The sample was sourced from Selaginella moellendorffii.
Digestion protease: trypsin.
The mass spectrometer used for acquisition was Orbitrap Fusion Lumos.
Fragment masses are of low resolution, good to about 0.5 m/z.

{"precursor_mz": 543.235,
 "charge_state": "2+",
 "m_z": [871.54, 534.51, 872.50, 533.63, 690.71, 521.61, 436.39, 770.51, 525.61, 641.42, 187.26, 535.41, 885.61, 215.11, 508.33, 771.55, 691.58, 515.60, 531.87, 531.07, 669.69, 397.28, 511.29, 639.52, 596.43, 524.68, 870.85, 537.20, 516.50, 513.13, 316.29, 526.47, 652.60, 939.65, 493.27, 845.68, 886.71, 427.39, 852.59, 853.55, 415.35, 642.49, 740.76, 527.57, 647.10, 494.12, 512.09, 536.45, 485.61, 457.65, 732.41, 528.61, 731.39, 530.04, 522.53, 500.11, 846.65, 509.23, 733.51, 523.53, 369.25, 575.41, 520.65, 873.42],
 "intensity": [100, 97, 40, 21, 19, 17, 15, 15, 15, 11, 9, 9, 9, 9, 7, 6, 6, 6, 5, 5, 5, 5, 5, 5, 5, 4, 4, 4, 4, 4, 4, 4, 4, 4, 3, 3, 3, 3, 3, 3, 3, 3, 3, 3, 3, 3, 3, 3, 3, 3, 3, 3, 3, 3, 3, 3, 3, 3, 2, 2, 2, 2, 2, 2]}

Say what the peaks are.
871.54 [y_7] | 534.51 [p-18^2+] | 872.50 [y_7 isotope] | 436.39 [y_7^2+] | 770.51 [y_6] | 641.42 [y_5] | 187.26 [a_2] | 215.11 [b_2] | 508.33 [y_4-18] | 771.55 [y_6 isotope] | 397.28 [y_3] | 316.29 [b_3] | 852.59 [b_7] | 642.49 [y_5 isotope] | 509.23 [y_4-18 isotope]

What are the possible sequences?
DVTEDEYSK
Estimated confidence: firm, 99%